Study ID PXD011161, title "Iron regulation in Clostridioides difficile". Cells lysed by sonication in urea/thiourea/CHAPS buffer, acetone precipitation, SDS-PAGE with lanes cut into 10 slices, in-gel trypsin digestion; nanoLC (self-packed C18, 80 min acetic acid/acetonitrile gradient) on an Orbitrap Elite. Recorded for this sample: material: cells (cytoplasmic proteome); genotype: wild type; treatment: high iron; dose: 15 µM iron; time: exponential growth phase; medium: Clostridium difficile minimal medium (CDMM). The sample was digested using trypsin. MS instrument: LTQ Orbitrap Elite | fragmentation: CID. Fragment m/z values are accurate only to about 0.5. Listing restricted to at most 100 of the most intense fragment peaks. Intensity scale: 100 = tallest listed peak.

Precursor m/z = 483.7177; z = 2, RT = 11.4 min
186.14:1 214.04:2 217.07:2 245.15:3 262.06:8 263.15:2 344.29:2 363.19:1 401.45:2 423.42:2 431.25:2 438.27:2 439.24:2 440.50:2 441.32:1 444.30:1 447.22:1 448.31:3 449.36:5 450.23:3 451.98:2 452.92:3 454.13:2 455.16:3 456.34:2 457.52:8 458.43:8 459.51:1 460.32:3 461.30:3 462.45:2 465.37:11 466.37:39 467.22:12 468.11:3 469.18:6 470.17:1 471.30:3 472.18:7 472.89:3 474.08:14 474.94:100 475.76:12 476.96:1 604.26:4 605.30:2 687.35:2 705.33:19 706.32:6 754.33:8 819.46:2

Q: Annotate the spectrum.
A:
604.26: y5+
705.33: y6+
262.06: b2+
471.30: y4-H2O+
472.18: y4-NH3+
460.32: b4-H2O+
474.94: precursor-H2O++
605.30: y5+ M+1

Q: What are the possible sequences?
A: {"FNTDNNNK": "very strong"}

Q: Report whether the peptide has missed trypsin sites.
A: No.

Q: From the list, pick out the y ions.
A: y5 and y6.

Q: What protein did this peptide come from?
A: Membrane-associated phosphatase (bcrC, A0AB74Q5U3), residues 218 to 225 (other genes whose proteins hold it: 5).

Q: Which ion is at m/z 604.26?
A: It is y5+ at m/z 604.26: the last 5 residues (DNNNK), charge 1+.